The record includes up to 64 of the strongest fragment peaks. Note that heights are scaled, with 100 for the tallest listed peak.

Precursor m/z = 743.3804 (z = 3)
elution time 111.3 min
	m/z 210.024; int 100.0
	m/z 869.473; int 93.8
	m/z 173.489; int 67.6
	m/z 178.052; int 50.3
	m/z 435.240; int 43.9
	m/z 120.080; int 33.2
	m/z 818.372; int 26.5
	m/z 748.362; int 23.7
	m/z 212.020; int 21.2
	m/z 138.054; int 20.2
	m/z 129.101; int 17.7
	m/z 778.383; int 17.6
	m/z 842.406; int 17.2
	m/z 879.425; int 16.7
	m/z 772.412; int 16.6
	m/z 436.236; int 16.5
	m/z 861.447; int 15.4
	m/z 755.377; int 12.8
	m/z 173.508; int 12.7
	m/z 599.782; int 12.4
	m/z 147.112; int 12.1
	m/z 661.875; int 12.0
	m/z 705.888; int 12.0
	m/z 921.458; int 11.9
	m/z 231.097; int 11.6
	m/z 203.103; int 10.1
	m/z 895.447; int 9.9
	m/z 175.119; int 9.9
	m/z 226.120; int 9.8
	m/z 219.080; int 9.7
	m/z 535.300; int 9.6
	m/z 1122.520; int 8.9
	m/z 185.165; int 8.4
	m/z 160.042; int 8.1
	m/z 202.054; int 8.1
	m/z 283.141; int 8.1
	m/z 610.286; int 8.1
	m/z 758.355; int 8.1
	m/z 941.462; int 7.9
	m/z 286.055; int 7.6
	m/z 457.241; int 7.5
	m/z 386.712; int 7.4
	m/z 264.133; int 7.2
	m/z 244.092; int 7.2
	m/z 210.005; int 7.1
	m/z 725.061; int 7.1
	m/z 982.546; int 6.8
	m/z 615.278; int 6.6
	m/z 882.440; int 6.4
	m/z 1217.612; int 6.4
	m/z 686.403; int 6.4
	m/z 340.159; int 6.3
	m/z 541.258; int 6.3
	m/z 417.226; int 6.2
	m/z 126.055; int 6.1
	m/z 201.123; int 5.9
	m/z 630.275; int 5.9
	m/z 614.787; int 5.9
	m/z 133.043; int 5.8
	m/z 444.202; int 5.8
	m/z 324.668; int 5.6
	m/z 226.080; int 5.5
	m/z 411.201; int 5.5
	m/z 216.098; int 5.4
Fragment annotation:
ion	m/z
y1	147.112
y7	772.412
y7++	386.712
y8	869.473
y8++	435.240
y9	982.546
y13++	705.888
b2	231.097
b7	818.372
y1-H2O	129.101
y16-NH3++	861.447
b10-H2O++	541.258
b11-H2O++	614.787
b11-NH3++	615.278
a2	203.103
internal-KQEA	457.241
internal-PPEASQ	610.286
imm. F	120.080
Peptide call: TEMKQEAPPSFLPPEASQLK
Conf.: 90%
Calculated monoisotopic mass: 2227.1195 Da; Precursor error: -0.0 ppm; Bond coverage: 6 of 19; Protein: Heterogeneous nuclear ribonucleoprotein U-like protein 1 (Hnrnpul1, Q8VDM6); Stretches of unproven order: T1-E2, M3-A7, P8-F11, P14-L19
Probably mixed in: AM[Oxidation]LSGPGQFAENETNEVNFR, charge 3, m/z 743.01; its peaks: y1 175.119, b2 219.080, y4 535.300, y6 778.383, y7 879.425, y9 1122.520

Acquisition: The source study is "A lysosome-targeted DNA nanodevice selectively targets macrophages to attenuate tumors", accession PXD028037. The sample was prepared from Mus musculus. The study asks why tumor-associated macrophages cross-present antigens poorly, linking this to hyperactive lysosomal cysteine protease activity, and tests a lysosome-targeted DNA nanodevice (E64-DNA) that inhibits these proteases in mouse tumor models. Proteomics compared whole-cell lysates of M1 and M2 bone marrow-derived macrophages and sorted M1-like and M2-like tumor-associated macrophages. Digestion protease: trypsin. The measurements used Orbitrap Fusion Lumos as the mass spectrometer and HCD for fragmentation.